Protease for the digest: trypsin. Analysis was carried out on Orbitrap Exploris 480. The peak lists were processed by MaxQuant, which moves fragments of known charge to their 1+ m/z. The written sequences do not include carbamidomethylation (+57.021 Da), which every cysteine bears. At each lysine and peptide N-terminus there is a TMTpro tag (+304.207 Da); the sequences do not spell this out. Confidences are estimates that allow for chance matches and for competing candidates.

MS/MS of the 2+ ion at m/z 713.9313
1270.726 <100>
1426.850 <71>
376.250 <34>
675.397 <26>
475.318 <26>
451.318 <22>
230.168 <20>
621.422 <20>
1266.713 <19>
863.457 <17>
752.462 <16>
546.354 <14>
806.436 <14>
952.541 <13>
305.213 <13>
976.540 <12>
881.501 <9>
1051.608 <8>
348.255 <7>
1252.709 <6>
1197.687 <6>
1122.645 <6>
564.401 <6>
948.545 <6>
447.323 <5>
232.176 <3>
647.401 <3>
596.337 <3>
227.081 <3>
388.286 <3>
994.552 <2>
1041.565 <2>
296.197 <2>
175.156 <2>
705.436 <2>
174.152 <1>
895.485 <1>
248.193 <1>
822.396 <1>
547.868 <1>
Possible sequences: {"AVAEMGLK": "99%"}
Chemical formula: C51[13C]14H113N11[15N]4O17S | Calculated mass: 1425.8511 Da | Mass error: -2.1 ppm | Backbone bonds with an ion: 7 of 7 | Observed mass: 1425.848 Da | Order not shown by the fragments: none
Annotated peaks: 1426.850 -> precursor, 376.250 -> b1, 675.397 -> b4, 475.318 -> b2, 451.318 -> y1, 621.422 -> y3, 863.457 -> b6, 752.462 -> y4, 546.354 -> b3, 806.436 -> b5, 952.541 -> y6, 305.213 -> intact tag, 976.540 -> b7, 881.501 -> y5, 1051.608 -> y7, 348.255 -> a1, 564.401 -> y2, 948.545 -> a7, 447.323 -> a2, 647.401 -> a4